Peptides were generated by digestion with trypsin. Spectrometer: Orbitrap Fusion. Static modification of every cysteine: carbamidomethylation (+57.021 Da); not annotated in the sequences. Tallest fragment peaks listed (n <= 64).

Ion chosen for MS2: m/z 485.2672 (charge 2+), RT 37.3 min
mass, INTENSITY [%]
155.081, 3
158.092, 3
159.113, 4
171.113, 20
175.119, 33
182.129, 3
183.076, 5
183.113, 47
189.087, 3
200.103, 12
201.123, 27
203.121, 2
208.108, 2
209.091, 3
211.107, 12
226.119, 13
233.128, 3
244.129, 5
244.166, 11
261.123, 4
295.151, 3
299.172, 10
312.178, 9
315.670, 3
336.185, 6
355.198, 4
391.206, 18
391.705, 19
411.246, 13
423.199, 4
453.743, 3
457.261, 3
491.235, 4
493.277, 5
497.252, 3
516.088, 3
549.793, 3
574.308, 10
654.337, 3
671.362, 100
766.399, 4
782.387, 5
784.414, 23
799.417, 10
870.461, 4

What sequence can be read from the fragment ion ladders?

The neutral mass is 968.520 Da for the 2+ precursor at m/z 485.2672.

y series, reading in from the C-terminus, initial value water plus a proton (19.018):
y1 175.119: +156.101 = R
y2 312.178: +137.059 = H
y3 411.246: +99.068 = V
y4 574.308: +163.062 = Y
y5 671.362: +97.054 = P
y6 799.417: +128.055 = Q
y7 870.461: +71.044 = A
Taking the last y ion from MH+ leaves 99.07 = V

Starting from a proton (1.007), the b series reads from the N-terminus:
b2 171.113: +170.106 = perhaps A + V, or G + L/I (order unknown)
b3 299.172: +128.059 = Q

Answer: the peptide is VAQPYVHR, with calculated mass 968.519 Da.

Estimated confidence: confident
Assignments:
* 158.092 = y1-NH3
* 171.113 = b2
* 175.119 = y1
* 200.103 = internal-AQ
* 226.119 = internal-QP
* 233.128 = internal-PY-CO
* 261.123 = internal-PY
* 295.151 = y2-NH3
* 299.172 = b3
* 312.178 = y2
* 336.185 = y5(2+)
* 391.705 = y6-NH3(2+)
* 411.246 = y3
* 497.252 = internal-PYVH
* 574.308 = y4
* 654.337 = y5-NH3
* 671.362 = y5
* 782.387 = y6-NH3
* 799.417 = y6
* 870.461 = y7